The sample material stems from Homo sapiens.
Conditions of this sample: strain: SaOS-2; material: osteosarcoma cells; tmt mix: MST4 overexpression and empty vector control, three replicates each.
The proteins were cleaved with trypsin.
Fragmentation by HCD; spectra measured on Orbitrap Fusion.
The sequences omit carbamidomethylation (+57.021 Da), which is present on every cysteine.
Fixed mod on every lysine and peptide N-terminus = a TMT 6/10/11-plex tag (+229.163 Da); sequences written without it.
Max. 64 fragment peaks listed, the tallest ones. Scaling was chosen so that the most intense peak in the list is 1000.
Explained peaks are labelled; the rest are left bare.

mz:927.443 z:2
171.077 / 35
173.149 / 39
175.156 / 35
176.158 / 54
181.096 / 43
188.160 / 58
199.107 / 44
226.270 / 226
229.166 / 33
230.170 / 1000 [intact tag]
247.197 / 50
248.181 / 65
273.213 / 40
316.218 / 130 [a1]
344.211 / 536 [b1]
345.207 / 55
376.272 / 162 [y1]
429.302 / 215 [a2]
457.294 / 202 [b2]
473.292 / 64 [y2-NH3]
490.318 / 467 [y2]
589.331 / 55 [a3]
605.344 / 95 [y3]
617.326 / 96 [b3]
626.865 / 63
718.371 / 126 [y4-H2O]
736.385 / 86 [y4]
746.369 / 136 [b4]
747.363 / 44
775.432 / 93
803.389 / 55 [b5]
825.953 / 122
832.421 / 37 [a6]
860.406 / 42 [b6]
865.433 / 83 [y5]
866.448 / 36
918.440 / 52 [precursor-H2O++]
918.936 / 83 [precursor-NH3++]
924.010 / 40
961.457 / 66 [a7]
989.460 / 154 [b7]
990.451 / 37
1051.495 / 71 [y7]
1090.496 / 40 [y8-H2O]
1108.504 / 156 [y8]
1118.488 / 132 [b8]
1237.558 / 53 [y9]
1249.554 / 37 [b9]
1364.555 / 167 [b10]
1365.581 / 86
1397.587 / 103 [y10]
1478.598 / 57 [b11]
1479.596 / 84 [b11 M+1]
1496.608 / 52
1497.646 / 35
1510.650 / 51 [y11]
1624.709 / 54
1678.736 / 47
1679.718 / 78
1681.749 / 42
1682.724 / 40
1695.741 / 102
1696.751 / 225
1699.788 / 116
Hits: {"NICEGGEEMDNK": "near certain, 99%"}
Mods: only the fixed ones | Formula: C69[13C]8H126N18[15N]2O28S2 | Calculated monoisotopic mass: 1852.8701 Da | Bond coverage: 11 of 11 | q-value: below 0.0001 | Precursor neutral mass: 1852.871 Da